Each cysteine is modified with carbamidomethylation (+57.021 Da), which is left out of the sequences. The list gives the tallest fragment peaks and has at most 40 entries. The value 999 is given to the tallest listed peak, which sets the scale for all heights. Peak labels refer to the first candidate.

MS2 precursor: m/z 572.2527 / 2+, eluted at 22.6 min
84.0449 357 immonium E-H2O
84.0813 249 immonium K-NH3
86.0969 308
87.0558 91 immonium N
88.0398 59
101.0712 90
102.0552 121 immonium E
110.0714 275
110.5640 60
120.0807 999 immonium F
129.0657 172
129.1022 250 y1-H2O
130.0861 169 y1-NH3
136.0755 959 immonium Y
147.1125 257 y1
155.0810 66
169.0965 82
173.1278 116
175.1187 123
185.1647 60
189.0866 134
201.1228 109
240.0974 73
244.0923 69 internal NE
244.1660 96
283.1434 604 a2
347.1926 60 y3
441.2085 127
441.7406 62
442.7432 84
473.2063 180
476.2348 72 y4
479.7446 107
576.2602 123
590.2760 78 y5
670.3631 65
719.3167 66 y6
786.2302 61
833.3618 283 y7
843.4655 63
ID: FYNENEAEK
Match probability: 99%
Alternative assignments: none
Formula: C50H70N12O19; Calculated mass: 1142.4880 Da; Precursor error: +2.5 ppm; Share of listed intensity explained: 63%; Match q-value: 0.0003; Protein: ubiquitinyl hydrolase 1 (USP11, A0A671YQR4); Residues: 764-772

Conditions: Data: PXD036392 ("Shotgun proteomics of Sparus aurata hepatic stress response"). The sample derives from Sparus aurata. The sample: material: liver; trial: overcrowding; time: 54 days. The protease used was trypsin. Spectra from Q Exactive.